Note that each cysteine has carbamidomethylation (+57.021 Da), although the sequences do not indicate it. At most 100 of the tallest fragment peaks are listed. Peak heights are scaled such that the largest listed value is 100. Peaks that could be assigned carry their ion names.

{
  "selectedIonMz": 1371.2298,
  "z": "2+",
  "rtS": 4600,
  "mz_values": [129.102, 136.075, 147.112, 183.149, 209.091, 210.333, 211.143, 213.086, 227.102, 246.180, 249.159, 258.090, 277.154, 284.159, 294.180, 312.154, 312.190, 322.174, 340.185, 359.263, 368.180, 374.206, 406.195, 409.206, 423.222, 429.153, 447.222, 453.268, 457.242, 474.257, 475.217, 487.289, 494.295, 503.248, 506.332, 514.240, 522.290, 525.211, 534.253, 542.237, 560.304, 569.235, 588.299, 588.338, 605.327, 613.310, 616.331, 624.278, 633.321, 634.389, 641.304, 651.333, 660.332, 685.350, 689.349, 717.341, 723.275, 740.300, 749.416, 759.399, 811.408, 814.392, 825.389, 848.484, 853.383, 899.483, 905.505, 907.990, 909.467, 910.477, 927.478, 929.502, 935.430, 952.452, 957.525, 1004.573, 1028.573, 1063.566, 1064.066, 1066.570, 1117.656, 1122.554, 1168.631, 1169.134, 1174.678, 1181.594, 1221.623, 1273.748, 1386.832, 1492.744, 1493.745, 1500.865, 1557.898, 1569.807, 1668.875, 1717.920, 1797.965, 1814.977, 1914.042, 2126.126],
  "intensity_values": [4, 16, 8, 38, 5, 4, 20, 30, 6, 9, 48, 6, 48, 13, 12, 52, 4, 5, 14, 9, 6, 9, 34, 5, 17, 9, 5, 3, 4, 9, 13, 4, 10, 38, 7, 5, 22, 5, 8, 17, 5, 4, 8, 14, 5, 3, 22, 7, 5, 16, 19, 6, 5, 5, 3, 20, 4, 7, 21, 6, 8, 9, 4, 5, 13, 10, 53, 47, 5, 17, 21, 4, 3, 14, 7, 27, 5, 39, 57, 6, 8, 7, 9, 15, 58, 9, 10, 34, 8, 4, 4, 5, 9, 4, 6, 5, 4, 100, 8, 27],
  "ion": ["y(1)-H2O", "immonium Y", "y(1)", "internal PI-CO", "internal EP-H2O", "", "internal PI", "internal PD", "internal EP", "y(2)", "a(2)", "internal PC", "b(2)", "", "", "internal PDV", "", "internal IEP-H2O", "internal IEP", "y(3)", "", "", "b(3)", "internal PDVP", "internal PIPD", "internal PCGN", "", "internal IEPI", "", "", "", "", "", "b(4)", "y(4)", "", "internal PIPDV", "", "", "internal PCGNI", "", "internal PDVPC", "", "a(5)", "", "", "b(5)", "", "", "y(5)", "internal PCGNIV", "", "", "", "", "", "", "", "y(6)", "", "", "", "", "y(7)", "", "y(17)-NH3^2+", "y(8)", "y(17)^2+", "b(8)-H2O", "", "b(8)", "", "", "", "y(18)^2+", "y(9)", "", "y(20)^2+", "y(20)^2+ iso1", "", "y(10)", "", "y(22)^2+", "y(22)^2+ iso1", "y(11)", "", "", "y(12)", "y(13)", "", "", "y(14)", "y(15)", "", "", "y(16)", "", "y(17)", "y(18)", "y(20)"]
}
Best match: YIEPIPDVPCGNIVGLVGVDQFLVK
Certainty: 0.99
Other contenders: none
Mods: only the fixed ones | Chemical formula: C127H201N29O36S | Theoretical neutral mass: 2740.4510 Da | Error: -2.2 ppm | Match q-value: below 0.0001 | Precursor neutral mass: 2740.445 Da | Order not fixed by the main ion series: Y1-I2, P6-D7

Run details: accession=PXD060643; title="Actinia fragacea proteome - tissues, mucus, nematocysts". Derived from Actinia fragacea. Recorded for this sample: material: nematocysts; extract: SDT buffer protein extract, trypsin digest. Protein cleavage by trypsin. For these measurements the instrument was Q Exactive HF.